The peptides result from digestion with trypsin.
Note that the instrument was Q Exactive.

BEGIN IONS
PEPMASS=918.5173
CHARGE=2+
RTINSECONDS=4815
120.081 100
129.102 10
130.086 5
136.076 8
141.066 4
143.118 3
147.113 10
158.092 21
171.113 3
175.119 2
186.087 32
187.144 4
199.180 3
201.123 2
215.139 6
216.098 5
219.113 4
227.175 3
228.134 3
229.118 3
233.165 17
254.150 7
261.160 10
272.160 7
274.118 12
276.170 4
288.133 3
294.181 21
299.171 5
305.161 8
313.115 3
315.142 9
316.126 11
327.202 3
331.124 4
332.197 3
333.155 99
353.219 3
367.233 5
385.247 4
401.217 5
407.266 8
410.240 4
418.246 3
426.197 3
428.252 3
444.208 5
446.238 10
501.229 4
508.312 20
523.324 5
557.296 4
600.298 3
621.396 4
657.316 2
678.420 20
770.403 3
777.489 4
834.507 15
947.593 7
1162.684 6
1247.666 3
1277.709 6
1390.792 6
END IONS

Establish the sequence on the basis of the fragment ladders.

Taking the precursor at m/z 918.5173 with its charge of 2+, we get a neutral mass of 1835.020 Da.

y series, read from the C-terminus, beginning at water plus a proton (19.018):
y1 147.113: +128.095 = K
y2 294.181: +147.068 = F
y3 407.266: +113.085 = L/I
y4 508.312: +101.046 = T
y5 621.396: +113.084 = L/I
y6 678.420: +57.024 = G
y7 777.489: +99.069 = V
y8 834.507: +57.018 = G
y9 947.593: +113.086 = L/I
y11 1162.684: +215.091 = a gap, perhaps N + T, or Q + S
y12 1277.709: +115.025 = D
y13 1390.792: +113.083 = L/I
Interval from the last y ion to the full peptide (MH+): 445.24 = an unresolved gap

Here is the b series, read from the N-terminus and starting from a proton (1.007):
b2 186.087: +185.080 = a gap, perhaps A + N, or G + Q
b3 333.155: +147.068 = F
b4 446.238: +113.083 = L/I

The steps fix [185.080 Da]FLLD[215.091 Da]LGVGLTLFK, where a mass stands for residues that they leave open. Read L as L or I.

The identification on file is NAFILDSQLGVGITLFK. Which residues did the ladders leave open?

NA weighs 185.080, for the gap of 185.080.
SQ weighs 215.091, for the gap of 215.091.
Peptide mass: 1835.019 Da (calculated).

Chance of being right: 99%
Explained peaks:
| m/z | ion |
|---|---|
| 147.11 | y1 |
| 294.18 | y2 |
| 407.27 | y3 |
| 508.31 | y4 |
| 621.40 | y5 |
| 678.42 | y6 |
| 777.49 | y7 |
| 834.51 | y8 |
| 947.59 | y9 |
| 1162.68 | y11 |
| 1277.71 | y12 |
| 1390.79 | y13 |
| 186.09 | b2 |
| 333.16 | b3 |
| 446.24 | b4 |
| 129.10 | y1-H2O |
| 130.09 | y1-NH3 |
| 276.17 | y2-H2O |
| 315.14 | b3-H2O |
| 316.13 | b3-NH3 |
| 158.09 | a2 |
| 305.16 | a3 |
| 418.25 | a4 |
| 143.12 | internal LG-CO |
| 171.11 | internal LG |
| 187.14 | internal IT-CO |
| 199.18 | internal IL-CO |
| 201.12 | internal LD-CO |
| 215.14 | internal IT |
| 216.10 | internal SQ |
| 219.11 | internal AF |
| 227.18 | internal IL |
| 229.12 | internal LD |
| 233.17 | internal FI-CO |
| 254.15 | internal GIT-H2O |
| 261.16 | internal FI |
| 272.16 | internal GIT |
| 299.17 | internal QLG |
| 313.12 | internal DSQ-H2O |
| 327.20 | internal LGVG |
| 331.12 | internal DSQ |
| 332.20 | internal AFI |
| 385.25 | internal GITL |
| 444.21 | internal LDSQ |
| 120.08 | imm(F) |